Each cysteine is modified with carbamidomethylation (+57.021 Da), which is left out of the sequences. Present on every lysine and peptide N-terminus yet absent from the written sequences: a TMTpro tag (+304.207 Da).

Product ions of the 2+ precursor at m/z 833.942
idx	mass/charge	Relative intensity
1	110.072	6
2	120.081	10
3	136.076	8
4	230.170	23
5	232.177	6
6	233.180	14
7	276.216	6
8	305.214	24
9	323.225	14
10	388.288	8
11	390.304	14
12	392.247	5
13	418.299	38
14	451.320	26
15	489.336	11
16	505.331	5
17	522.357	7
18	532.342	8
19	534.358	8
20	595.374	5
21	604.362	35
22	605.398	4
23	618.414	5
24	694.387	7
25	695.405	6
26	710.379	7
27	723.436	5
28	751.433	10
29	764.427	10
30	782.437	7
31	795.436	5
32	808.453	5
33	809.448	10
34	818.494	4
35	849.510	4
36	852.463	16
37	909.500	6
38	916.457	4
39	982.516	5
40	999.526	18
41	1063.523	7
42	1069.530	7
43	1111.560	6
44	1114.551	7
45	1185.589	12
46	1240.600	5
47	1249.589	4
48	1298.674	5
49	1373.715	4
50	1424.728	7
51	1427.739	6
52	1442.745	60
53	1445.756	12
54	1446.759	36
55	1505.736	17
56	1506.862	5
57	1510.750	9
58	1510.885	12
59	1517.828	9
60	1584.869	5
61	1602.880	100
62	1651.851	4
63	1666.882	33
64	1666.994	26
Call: LADFGTCM(ox)K
Estimated probability: 99%
Alternative assignments: none close
Modified residues: oxidation on M8 | Calculated monoisotopic mass: 1665.8715 Da | Matched intensity: 38% | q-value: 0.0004 | Precursor neutral mass: 1665.869 Da | Order not shown by the fragments: none
Annotation: b1 (418.30) | b3 (604.36) | prec (1666.88) | y1 (451.32) | intact tag (305.21) | y6-CH4SO (999.53) | y5-CH4SO (852.46) | a1 (390.30) | y8-CH4SO (1185.59) | b2 (489.34) | b4 (751.43) | immonium F (120.08) | y2-CH4SO (534.36) | y7-CH4SO (1114.55) | b7 (1069.53) | y6 (1063.52) | y3-CH4SO (694.39) | b6 (909.50) | a4 (723.44) | y4-CH4SO (795.44) | b5 (808.45) | y5 (916.46) | y8 (1249.59)

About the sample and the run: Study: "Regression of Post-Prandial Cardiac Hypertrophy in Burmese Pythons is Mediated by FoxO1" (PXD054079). This sample is of Python bivittatus origin. Sample details: material: heart ventricle tissue; mixed: pooled feeding timepoints (TMT multiplex). Peptides were produced with trypsin as the protease. Which instrument? Q Exactive HF-X. The peak lists were processed by MaxQuant, which moves fragments of known charge to their 1+ m/z.